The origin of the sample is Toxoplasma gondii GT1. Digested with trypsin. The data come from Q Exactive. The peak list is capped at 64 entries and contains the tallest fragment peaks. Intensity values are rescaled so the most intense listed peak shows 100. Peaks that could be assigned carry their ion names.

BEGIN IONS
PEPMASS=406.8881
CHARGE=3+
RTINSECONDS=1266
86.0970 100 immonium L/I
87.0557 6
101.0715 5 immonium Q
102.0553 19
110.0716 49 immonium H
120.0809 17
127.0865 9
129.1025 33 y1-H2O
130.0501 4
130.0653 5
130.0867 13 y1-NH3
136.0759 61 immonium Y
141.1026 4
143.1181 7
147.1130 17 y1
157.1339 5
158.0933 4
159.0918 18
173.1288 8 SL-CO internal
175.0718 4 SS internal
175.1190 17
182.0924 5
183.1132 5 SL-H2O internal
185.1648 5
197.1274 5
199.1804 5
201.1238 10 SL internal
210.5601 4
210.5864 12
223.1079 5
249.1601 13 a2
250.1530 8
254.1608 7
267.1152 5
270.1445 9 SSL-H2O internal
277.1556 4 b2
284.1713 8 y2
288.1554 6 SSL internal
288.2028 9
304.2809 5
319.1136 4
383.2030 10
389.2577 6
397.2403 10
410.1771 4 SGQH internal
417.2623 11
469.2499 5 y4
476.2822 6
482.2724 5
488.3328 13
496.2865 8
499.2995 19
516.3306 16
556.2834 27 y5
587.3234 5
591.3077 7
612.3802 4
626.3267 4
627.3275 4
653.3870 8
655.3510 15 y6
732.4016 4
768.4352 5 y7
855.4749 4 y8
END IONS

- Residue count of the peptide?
  Number of residues: 11.

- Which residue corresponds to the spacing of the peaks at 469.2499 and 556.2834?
  The gap is 87.0335, which matches serine (S), residue mass 87.0320.

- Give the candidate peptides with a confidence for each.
  LYSSLVSGQHK, 0.99
Looks chimeric with: RLFVHWASHNEVK (4+, m/z 406.47): b3 417.2623, b4 516.3306, y5 626.3267, b5 653.3870